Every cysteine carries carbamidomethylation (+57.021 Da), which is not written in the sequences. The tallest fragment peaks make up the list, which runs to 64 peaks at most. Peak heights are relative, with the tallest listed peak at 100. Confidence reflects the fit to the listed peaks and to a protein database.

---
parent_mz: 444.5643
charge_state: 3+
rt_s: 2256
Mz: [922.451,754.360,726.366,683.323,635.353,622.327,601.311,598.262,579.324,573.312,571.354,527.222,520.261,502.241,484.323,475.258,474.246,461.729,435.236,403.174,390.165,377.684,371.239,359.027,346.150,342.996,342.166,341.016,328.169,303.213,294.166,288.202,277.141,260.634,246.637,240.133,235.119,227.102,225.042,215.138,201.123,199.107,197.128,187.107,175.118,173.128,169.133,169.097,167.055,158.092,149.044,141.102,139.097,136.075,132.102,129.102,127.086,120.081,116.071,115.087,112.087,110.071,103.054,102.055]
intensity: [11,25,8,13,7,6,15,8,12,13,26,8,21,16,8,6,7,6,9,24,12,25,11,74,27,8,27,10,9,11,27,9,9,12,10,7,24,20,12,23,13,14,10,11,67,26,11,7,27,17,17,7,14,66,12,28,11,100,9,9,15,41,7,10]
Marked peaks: 132.102 y1 | 294.166 b2 | 520.261 b4 | 260.634 b4^2 | 683.323 b5 | 342.166 b5^2 | 754.360 b6 | 377.684 b6^2 | 215.138 y2-64 | 277.141 b2-17 | 187.107 b3-18^2 | 922.451 b8-18 | 461.729 b8-18^2 | 726.366 a6 | 390.165 int(PEY) | 527.222 int(HPEY) | 102.055 imm. E | 110.071 imm. H | 112.087 imm. R-17 | 136.075 imm. Y
Top hit: RHPEYAVSLM[+15.9949]L, 70% or HPEYAVSLM[+15.9949]LR, 25%
More than one sequence is compatible with the scan.
Observed mass: 1330.671 Da

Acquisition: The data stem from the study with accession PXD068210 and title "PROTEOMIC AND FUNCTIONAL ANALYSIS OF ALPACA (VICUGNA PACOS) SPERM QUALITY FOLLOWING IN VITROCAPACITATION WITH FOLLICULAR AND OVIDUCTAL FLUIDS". Source organism: Vicugna pacos. Sample conditions: material: follicular fluid; time: preovulatory (7-9 mm follicles). Digested with trypsin. Acquisition details: instrument Q Exactive, fragmentation HCD.